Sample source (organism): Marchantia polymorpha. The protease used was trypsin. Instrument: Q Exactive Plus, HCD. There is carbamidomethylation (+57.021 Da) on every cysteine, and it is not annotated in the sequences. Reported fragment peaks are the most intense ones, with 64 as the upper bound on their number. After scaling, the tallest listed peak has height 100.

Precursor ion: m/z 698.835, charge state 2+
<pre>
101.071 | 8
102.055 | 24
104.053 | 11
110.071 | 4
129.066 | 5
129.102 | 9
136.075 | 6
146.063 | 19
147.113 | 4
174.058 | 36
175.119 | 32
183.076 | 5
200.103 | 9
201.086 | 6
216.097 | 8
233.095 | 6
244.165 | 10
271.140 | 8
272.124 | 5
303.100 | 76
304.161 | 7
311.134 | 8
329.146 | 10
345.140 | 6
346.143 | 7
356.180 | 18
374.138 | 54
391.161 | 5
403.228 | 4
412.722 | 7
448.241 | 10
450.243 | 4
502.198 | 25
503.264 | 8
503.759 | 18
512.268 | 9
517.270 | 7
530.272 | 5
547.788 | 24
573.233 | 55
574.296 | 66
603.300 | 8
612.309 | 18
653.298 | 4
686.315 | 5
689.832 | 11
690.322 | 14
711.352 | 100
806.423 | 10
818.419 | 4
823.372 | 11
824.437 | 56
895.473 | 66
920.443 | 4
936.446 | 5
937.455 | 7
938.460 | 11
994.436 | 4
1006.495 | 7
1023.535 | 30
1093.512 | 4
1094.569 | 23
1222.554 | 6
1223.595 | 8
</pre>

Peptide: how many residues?
12 residues long.

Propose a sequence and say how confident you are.
[+42.0106]-MEAQALHGNVER (prob. 99%)

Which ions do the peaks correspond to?
175.119 y1 +R
304.161 y2 +E
403.228 y3 +V
517.270 y4 +N
574.296 y5 +G
711.352 y6 +H
356.180 y6^2
824.437 y7 +L
412.722 y7^2
895.473 y8 +A
448.241 y8^2
1023.535 y9 +Q
512.268 y9^2
1094.569 y10 +A
547.788 y10^2
612.309 y11^2 +E
174.058 b1 +[+42.0106]-M
303.100 b2 +E
374.138 b3 +A
502.198 b4 +Q
573.233 b5 +A
686.315 b6 +L
823.372 b7 +H
994.436 b9 +GN
1093.512 b10 +V
1222.554 b11 +E
806.423 y7-H2O
503.264 y9-H2O^2
503.759 y9-NH3^2
603.300 y11-H2O^2
146.063 a1
346.143 a3
689.832 precursor-H2O^2
690.322 precursor-NH3^2
183.076 int(EA-H2O)
200.103 int(AQ)
201.086 int(EA)
271.140 int(AQA)
311.134 int(EAQ-H2O)
329.146 int(EAQ)
450.243 int(QALH)
101.071 immonium Q
102.055 immonium E
104.053 immonium M
110.071 immonium H

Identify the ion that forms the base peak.
What appears at m/z 711.352 is y6, namely the last 6 residues (HGNVER), charge 1+.

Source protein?
FAM86 N-terminal domain-containing protein (AXG93_154s1240, A0A176VIE4), residues 1 to 12 (not unique: other genes encoding it, 1).